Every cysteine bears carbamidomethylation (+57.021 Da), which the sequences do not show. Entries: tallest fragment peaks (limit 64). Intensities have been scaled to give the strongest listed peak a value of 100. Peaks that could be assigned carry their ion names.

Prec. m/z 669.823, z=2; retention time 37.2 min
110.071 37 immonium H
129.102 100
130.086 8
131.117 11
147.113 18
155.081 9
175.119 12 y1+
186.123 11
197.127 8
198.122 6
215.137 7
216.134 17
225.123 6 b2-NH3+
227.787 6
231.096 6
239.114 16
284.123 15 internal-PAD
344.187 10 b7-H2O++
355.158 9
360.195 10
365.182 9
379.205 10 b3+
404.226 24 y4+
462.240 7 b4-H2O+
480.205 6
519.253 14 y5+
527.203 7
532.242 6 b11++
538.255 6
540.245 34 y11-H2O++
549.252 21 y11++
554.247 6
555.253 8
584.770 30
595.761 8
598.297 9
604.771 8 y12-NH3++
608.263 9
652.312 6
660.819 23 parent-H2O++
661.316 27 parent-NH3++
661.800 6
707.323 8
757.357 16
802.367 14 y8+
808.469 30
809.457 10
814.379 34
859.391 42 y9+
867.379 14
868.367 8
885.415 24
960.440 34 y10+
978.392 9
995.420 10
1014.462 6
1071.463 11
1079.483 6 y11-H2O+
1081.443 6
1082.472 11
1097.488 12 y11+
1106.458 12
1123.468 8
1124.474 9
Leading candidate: LQHTGPADDGATR 99%
Modifications: none
Formula: C54H87N19O21
Monoisotopic mass: 1337.6324 Da
Bonds covered: 8 of 12
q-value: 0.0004
Protein: Plakophilin-4 (Pkp4, Q68FH0)
Organism: Mus musculus
Measured neutral mass: 1337.631 Da

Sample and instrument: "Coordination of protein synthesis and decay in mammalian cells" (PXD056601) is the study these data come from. Sample: Mus musculus. For digestion, trypsin was used. These are HCD spectra acquired on Orbitrap Exploris 480.